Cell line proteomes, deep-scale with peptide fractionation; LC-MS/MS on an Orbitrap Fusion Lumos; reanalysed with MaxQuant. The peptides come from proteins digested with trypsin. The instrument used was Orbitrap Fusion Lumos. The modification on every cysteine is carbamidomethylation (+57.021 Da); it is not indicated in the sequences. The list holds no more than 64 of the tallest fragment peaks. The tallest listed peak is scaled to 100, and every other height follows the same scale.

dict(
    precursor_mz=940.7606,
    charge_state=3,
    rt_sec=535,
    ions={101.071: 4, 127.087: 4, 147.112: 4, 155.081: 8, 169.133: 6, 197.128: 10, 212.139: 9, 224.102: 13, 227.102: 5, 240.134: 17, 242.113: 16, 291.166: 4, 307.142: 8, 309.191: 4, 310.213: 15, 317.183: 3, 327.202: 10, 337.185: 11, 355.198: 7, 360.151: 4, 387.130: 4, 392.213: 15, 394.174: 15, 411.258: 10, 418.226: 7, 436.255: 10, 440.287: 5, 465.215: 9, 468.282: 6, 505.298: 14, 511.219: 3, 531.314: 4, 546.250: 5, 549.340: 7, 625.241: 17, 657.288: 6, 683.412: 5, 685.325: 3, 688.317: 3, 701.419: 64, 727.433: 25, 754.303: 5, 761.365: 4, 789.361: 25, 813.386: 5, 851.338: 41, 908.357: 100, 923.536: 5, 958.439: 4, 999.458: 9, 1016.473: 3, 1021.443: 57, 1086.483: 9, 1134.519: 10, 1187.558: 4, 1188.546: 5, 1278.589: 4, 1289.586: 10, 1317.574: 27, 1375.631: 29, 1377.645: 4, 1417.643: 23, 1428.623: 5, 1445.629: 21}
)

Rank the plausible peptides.
GSNTSWRPGTGSEQPGSILGPECASCK [0.99]

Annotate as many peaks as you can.
101.071 (imm(Q)); 127.087 (internal PG-CO); 147.112 (y_1); 155.081 (internal PG); 224.102 (y_4-H2O^2); 227.102 (internal PE); 242.113 (internal PGS); 307.142 (y_2); 355.198 (internal PGSI); 360.151 (b_4); 387.130 (internal PEC); 394.174 (y_3); 465.215 (y_4); 468.282 (internal PGSIL); 511.219 (y_9^2); 625.241 (y_5); 688.317 (y_13^2); 761.365 (a_7); 789.361 (b_7); 851.338 (y_7); 908.357 (y_8); 1016.473 (y_20^2); 1021.443 (y_9); 1134.519 (y_10); 1187.558 (y_22^2); 1188.546 (b_12); 1278.589 (y_12); 1289.586 (a_13); 1317.574 (b_13); 1375.631 (y_13); 1417.643 (a_14); 1428.623 (b_14-NH3); 1445.629 (b_14)

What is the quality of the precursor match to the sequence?
Error in ppm: -0.1 (calculated m/z 940.7607).

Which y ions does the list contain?
y1, y2, y3, y4, y5, y7, y8, y9, y10, y12, y13, y20 and y22.

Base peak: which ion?
It is y_8 at m/z 908.357: the last 8 residues (GPECASCK), charge 1+.